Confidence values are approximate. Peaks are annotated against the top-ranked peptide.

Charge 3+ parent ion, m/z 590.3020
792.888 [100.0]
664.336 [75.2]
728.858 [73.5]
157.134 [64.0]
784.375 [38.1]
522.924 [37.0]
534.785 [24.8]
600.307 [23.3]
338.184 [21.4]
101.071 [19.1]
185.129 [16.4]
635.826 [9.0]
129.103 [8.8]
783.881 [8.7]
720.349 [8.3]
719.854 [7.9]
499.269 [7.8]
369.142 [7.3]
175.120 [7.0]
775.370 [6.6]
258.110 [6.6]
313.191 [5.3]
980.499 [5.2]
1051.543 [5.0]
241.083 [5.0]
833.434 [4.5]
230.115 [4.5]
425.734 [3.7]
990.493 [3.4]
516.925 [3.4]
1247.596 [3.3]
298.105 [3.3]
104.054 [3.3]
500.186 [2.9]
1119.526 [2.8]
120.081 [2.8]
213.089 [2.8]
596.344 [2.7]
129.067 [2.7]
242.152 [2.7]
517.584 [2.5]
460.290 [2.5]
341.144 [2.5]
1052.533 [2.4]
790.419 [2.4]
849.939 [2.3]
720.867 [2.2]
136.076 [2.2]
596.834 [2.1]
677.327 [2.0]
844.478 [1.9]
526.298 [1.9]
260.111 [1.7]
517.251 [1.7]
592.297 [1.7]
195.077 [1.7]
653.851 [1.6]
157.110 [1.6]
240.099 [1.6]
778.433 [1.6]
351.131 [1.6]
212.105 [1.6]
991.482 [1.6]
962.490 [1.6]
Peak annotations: 175.120 [y1]; 338.184 [y2]; 425.734 [y6++]; 499.269 [y7++]; 534.785 [y8++]; 600.307 [y9++]; 635.826 [y10++]; 664.336 [y11++]; 728.858 [y12++]; 792.888 [y13++]; 185.129 [b2]; 313.191 [b3]; 157.110 [y1-H2O]; 720.349 [y5-NH3]; 833.434 [y6-NH3]; 980.499 [y7-NH3]; 1051.543 [y8-NH3]; 719.854 [y12-H2O++]; 783.881 [y13-H2O++]; 784.375 [y13-NH3++]; 157.134 [a2]; 129.067 [GA internal]; 230.115 [QE-CO internal]; 240.099 [QE-H2O internal]; 242.152 [IQ internal]; 258.110 [QE internal]; 101.071 [immonium Q]; 104.054 [immonium M]; 120.081 [immonium F]; 136.076 [immonium Y]
Proposed peptides: {"AIQEGAMAFLNREYR": "99%"}
Theoretical neutral mass: 1767.8726 Da; Error: +6.5 ppm; Cleavages seen: 10 of 14; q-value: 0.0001; Protein: Putative K(+)-stimulated pyrophosphate-energized sodium pump (hppA, A0A8S0VVN1); Position in protein: 44-58; Taxon: Acididesulfobacillus acetoxydans

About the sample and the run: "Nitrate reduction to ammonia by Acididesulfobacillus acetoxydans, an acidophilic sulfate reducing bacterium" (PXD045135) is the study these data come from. Sample organism: Acididesulfobacillus acetoxydans. Conditions of this sample: strain: DSM 29876; material: cells; medium: anoxic basal medium with glycerol and yeast extract; time: mid-exponential phase; treatment: sulfate as electron acceptor (20 mM sulfate). Proteins were cut into peptides with trypsin. Instrument: Orbitrap Exploris 480; fragmentation: HCD.